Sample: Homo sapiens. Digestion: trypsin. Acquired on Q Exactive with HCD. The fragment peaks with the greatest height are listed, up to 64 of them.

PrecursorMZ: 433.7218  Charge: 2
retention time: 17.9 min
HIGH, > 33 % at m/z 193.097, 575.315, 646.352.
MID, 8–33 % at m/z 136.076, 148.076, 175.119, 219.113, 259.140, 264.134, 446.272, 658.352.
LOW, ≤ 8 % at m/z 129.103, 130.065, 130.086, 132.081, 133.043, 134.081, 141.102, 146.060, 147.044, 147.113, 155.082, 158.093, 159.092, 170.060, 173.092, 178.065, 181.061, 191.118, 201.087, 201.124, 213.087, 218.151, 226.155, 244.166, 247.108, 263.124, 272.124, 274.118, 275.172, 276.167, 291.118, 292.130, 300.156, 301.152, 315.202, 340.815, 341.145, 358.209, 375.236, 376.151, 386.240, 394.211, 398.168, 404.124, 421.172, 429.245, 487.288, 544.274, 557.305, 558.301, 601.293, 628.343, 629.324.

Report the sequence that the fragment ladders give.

Neutral precursor mass: 865.429 Da, from m/z 433.7218 at charge 2+.

y series from the C-terminal end, starting value H2O + H+ (19.018):
y1 175.119: +156.101 = R
y2 276.167: +101.048 = T
y3 375.236: +99.069 = V
y4 446.272: +71.036 = A
y5 575.315: +129.043 = E
y6 646.352: +71.037 = A
Going from the last y ion to the whole peptide (MH+): 220.08 = Y with the terminal +57.02

Beginning at a proton (1.007), read the b ions from the N-terminus:
b2 292.130: +291.123 = a gap that could be Q + Y
b3 421.172: +129.042 = E

The assignment is [+57.0215]-YAEAVTR, and calculation gives its mass as 865.429 Da.

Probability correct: 85%
Peak annotations: 175.119 is y1 +R | 276.167 is y2 +T | 375.236 is y3 +V | 446.272 is y4 +A | 575.315 is y5 +E | 646.352 is y6 +A | 292.130 is b2 +[+57.0215]-YA | 421.172 is b3 +E | 158.093 is y1-NH3 | 259.140 is y2-NH3 | 358.209 is y3-NH3 | 429.245 is y4-NH3 | 557.305 is y5-H2O | 628.343 is y6-H2O | 629.324 is y6-NH3 | 274.118 is b2-H2O | 193.097 is a1 | 264.134 is a2 | 173.092 is internal-AE-CO | 201.087 is internal-AE | 201.124 is internal-VT | 272.124 is internal-AEA | 300.156 is internal-EAV | 136.076 is immonium Y